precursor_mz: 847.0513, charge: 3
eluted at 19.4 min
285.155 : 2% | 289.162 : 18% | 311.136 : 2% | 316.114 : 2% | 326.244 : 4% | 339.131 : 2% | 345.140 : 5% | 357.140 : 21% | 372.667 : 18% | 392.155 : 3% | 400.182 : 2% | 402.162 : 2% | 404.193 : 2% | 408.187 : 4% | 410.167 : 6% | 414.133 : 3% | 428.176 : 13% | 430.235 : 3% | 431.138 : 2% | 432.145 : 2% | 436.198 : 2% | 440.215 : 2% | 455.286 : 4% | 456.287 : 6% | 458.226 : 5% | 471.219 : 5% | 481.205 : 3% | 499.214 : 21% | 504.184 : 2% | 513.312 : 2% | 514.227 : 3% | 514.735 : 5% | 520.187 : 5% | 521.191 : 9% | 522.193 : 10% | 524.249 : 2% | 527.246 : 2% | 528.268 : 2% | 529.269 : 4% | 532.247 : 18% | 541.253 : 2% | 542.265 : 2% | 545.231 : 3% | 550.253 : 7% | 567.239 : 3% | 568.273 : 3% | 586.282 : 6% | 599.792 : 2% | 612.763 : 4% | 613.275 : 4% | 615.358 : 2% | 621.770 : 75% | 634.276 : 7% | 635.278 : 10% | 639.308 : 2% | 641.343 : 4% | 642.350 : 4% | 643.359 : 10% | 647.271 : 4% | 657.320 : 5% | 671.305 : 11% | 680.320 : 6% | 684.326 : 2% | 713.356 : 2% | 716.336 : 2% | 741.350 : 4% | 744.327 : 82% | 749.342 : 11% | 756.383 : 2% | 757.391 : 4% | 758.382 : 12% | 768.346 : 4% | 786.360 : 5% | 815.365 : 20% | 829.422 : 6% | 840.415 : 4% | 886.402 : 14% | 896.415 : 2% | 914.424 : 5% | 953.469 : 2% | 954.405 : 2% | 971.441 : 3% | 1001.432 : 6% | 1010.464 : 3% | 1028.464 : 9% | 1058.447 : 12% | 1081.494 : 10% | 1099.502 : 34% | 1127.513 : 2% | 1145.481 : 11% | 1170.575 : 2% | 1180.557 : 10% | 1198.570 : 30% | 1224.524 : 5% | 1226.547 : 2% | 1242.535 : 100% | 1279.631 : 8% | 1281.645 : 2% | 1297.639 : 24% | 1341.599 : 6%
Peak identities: internal GGAV 285.16 | y3 289.16 | b4 345.14 | internal PSGD 357.14 | y8 2+ 372.67 | internal AAEQ 400.18 | y4 404.19 | y9 2+ 408.19 | internal PSGDA 428.18 | b5-H2O 440.22 | b5 458.23 | internal PSGDAA 499.21 | y6 532.25 | b7-H2O 568.27 | b7 586.28 | y14-H2O 2+ 612.76 | y14 2+ 621.77 | b8-H2O 639.31 | y7 647.27 | b8 657.32 | y15 2+ 671.31 | y8 744.33 | b9-H2O 768.35 | b9 786.36 | y9 815.37 | y10 886.40 | b10-H2O 896.42 | b10 914.42 | b11 971.44 | y11 1001.43 | b12 1028.46 | y12 1058.45 | b13-H2O 1081.49 | b13 1099.50 | y13 1145.48 | a14 1170.58 | b14-H2O 1180.56 | b14 1198.57 | y14-H2O 1224.52 | y14 1242.54 | b15-H2O 1279.63 | b15 1297.64 | y15 1341.60
Proposed sequence: AGTDIGAAEQGGAVVPSGDAAPDGADGGR
Certainty: high
Modified residues: none
Chemical formula: C102H163N33O43
Mass error: -10.3 ppm
Explained intensity: 74%
Backbone bonds with an ion: 21 of 28
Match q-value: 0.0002
Protein match: TPR domain protein (MXAN_1948, Q1DAY7)
Protein's organism: Myxococcus xanthus
Order not shown by the fragments: A1-D4, G6-A7, G24-A25, G27-R29

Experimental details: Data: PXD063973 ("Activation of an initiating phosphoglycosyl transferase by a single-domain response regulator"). Organism(s): Myxococcus xanthus DK 1622. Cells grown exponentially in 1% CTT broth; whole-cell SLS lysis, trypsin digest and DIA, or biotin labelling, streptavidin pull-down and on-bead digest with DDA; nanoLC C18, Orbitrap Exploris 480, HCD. The proteins underwent trypsin digestion. Fragmentation was carried out by HCD, with Orbitrap Exploris 480 as the instrument.